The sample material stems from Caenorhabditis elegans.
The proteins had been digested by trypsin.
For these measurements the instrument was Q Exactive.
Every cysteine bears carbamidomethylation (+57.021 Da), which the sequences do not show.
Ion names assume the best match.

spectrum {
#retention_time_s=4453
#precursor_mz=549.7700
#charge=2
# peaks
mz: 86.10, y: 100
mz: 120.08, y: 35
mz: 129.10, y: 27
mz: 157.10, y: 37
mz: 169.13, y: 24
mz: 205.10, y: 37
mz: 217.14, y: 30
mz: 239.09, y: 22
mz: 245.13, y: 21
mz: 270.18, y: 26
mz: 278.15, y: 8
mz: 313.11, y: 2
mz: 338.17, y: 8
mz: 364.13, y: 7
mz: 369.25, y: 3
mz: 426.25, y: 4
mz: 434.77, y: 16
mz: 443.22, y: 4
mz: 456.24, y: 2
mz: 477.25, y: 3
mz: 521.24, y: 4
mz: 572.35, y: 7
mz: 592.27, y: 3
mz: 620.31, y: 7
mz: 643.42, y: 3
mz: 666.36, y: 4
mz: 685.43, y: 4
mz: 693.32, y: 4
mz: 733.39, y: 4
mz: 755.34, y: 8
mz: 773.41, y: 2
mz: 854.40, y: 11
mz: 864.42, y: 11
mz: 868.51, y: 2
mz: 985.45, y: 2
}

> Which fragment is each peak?
ion	m/z
y5+	477.25
y6+ +D	592.27
y7+ +Y	755.34
y8+ +V	854.40
y9+ +M	985.45
b2+ +LM	245.13
y1-H2O+	129.10
a2+	217.14
Imm-L/I	86.10

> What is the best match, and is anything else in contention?
LMVYDMGAAK
Confidence: very strong

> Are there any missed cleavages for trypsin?
Count: 0.